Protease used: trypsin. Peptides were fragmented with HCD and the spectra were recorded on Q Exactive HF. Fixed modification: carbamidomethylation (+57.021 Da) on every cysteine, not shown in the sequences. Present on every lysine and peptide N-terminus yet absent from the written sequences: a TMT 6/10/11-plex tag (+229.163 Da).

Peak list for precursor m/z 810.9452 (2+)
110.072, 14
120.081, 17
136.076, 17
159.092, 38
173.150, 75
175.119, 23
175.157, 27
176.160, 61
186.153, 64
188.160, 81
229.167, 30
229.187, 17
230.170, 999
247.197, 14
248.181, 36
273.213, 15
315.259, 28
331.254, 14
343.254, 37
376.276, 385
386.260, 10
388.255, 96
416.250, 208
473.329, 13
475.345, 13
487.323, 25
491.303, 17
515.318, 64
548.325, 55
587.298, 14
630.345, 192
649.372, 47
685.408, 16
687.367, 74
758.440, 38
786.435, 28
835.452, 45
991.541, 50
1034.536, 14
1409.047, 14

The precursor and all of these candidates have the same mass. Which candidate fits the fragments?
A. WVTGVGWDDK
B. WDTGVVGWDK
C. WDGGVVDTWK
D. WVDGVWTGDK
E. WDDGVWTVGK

WVDGVWTGDK, candidate D. Matched b and y ions stand at 4 for A, 3 for B, 2 for C, 11 for D and 2 for E.

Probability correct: 99%
Fragment annotation: 376.276 is y1, 491.303 is y2, 548.325 is y3, 649.372 is y4, 835.452 is y5, 991.541 is y7, 416.250 is b1, 515.318 is b2, 630.345 is b3, 687.367 is b4, 786.435 is b5, 388.255 is a1, 487.323 is a2, 758.440 is a5, 159.092 is W immonium, 230.170 is tag ion